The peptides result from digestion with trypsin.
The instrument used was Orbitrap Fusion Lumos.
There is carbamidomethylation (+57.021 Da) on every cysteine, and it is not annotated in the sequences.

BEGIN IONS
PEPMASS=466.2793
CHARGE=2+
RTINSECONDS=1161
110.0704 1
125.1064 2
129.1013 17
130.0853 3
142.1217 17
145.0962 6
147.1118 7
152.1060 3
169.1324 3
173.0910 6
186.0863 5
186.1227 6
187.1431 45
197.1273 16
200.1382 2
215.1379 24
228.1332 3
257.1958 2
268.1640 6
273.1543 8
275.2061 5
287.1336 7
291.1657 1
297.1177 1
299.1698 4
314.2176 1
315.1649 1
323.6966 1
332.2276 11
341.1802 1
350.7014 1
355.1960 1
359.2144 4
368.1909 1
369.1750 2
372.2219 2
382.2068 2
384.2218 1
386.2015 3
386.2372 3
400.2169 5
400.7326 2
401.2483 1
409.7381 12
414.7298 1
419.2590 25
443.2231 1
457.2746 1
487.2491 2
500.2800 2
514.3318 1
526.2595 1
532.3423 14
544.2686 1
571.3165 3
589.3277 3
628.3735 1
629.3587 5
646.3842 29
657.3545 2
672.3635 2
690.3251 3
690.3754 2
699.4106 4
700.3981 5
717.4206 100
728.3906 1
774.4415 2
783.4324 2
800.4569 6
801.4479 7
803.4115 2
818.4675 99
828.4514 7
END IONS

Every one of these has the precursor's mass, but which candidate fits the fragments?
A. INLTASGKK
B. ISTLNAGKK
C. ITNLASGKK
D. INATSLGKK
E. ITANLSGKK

E. Compare the matched b and y ions: 8 for A, 6 for B, 10 for C, 11 for D and 14 for E.

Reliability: almost certain
Matched peaks: 717.42 y(7); 818.47 y(8); 187.14 a(2); 646.38 y(6); 419.26 y(4); 215.14 b(2); 129.10 y(1)-H2O; 197.13 b(2)-H2O; 532.34 y(5); 409.74 y(8)++; 332.23 y(3); 273.15 internal SGK; 801.45 y(8)-NH3; 147.11 y(1); 287.13 internal TAN; 186.12 internal GK; 800.46 y(8)-H2O; 268.16 b(3)-H2O; 173.09 internal TA; 145.10 internal TA-CO; 629.36 y(6)-NH3; 700.40 y(7)-NH3; 186.09 internal AN; 275.21 y(2); 400.22 b(4); 299.17 internal ANL; 699.41 y(7)-H2O; 359.21 y(7)++; 228.13 internal NL; 130.09 y(1)-NH3; 386.20 internal ANLS; 386.24 internal LSGK; 372.22 a(4); 400.73 y(8)-H2O++; 200.14 internal NL-CO; 382.21 b(4)-H2O; 657.35 b(7); 257.20 y(2)-H2O; 628.37 y(6)-H2O; 323.70 y(6)++; 514.33 y(5)-H2O; 315.16 internal NLS; 401.25 y(4)-H2O; 457.27 p-H2O++; 314.22 y(3)-H2O; 384.22 b(8)-H2O++; 350.70 y(7)-NH3++